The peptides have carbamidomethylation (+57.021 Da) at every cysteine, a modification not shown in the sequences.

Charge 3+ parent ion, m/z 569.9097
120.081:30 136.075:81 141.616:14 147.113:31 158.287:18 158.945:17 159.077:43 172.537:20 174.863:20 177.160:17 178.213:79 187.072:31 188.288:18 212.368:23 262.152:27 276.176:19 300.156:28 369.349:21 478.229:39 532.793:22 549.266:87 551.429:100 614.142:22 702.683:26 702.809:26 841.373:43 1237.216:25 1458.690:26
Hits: {"DALYADAM[+15.9949]EYASESR": "probable"}
PTMs: oxidation on M8
Matched intensity: 40%
Backbone bonds with an ion: 6 of 14
Measured neutral mass: 1706.707 Da
Order taken from the database: D1-A2, Y4-M8, E9-Y10, S12-E13, S14-R15
Peak annotations:
mz,ion
262.152,y_2
478.229,y_4
549.266,y_5
841.373,y_7
187.072,b_2
300.156,b_3
159.077,a_2
136.075,imm Y

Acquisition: The study covers Spodoptera frugiperda and Trichoplusia ni. Experimental condition: strain: High Five; material: cells; extract: tryptic peptides, high pH reversed-phase prefractionated; method: MaxQuant Andromeda peak list, HCD FTMS. For digestion, trypsin was used. Fragments with a clear isotope pattern were recalculated as singly charged ions.